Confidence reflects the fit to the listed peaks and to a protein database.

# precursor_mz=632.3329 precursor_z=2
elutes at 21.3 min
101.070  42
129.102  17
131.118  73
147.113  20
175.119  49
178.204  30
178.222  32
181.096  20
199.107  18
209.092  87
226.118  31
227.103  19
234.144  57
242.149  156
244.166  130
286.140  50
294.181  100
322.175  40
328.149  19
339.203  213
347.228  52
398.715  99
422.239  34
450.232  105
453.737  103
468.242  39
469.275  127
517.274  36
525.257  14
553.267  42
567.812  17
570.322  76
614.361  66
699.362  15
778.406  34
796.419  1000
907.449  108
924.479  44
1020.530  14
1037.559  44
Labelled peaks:
147.113	y1+
244.166	y2+
469.275	y4+
570.322	y5+
699.362	y6+
796.419	y7+
398.715	y7++
924.479	y8+
1037.559	y9+
567.812	y10++
227.103	b2+
468.242	b4+
129.102	y1-H2O+
778.406	y7-H2O+
907.449	y8-NH3+
453.737	y8-H2O++
1020.530	y9-NH3+
209.092	b2-H2O+
322.175	b3-H2O+
450.232	b4-H2O+
199.107	a2+
226.118	internal QP
242.149	internal IQ
328.149	internal PET
339.203	internal PIQ
101.070	imm Q
Proposed sequence: EPIQPETPQPK
Estimated probability: 99%
Modifications: none | Molecular formula: C56H90N14O19 | Theoretical neutral mass: 1262.6507 Da | Error: +0.5 ppm | Observed mass: 1262.651 Da | Order taken from the database: P8-Q9

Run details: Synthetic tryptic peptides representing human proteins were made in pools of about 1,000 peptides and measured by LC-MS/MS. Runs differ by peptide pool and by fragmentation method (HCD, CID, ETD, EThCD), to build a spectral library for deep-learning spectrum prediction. Sample details: run type: standard; material: synthetic tryptic peptide pool. Recorded with HCD fragmentation (instrument: Orbitrap Fusion ETD). The peptides are synthetic standards.